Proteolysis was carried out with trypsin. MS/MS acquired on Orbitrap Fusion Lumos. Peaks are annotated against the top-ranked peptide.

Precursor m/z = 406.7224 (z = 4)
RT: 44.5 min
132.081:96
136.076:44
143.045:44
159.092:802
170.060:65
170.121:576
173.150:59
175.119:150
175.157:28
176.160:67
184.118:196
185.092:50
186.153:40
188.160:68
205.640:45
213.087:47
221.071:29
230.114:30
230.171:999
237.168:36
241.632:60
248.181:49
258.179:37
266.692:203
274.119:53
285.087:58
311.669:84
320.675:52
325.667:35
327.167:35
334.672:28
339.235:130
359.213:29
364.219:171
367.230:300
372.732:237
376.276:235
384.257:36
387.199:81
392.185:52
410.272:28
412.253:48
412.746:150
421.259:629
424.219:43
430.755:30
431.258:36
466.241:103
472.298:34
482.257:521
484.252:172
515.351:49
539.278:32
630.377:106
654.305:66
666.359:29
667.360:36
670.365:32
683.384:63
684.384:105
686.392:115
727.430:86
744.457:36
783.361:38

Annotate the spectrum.
y1 (376.276); y2++ (266.692); y4 (744.457); y4++ (372.732); y5++ (421.259); b1 (367.230); b1++ (184.118); b2 (482.257); b2++ (241.632); b3++ (334.672); b4 (783.361); b4++ (392.185); y2-NH3 (515.351); y2-NH3++ (258.179); y3-NH3 (630.377); y4-NH3 (727.430); y4-NH3++ (364.219); y5-H2O++ (412.253); y5-NH3++ (412.746); b3-H2O++ (325.667); a1 (339.235); internal DP-CO (185.092); internal DP (213.087); internal PPDR (466.241); immonium W (159.092); whole tag (230.171)

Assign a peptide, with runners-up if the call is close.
{"(tmt)-HDWDPPDRK(tmt)": "very strong"}